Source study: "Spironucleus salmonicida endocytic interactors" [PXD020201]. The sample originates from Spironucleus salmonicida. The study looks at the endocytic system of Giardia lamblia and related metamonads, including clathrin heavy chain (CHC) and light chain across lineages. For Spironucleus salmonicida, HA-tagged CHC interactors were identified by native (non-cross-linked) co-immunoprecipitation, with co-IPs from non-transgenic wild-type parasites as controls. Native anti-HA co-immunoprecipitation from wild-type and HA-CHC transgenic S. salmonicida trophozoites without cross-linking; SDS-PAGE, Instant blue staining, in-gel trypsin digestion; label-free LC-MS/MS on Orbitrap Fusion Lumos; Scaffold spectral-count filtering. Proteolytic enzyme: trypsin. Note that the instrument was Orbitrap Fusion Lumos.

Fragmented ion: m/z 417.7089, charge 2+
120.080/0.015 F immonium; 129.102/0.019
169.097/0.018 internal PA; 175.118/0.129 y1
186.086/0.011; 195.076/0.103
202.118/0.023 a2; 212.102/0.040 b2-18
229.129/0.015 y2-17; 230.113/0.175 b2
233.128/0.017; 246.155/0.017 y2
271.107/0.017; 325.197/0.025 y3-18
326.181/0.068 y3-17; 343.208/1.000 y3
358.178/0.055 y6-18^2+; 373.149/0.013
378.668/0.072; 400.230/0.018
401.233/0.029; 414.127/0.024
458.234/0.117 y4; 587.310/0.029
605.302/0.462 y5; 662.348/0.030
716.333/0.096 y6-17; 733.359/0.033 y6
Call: TQFDPAR
Posterior probability: 99%
Chemical formula: C36H55N11O12 | Precursor mass error: +0.1 ppm | Backbone bonds with an ion: 6 of 6 | Protein match: Vacuolar protein sorting 35 (SS50377_10516, V6LYG7) | Species: Spironucleus salmonicida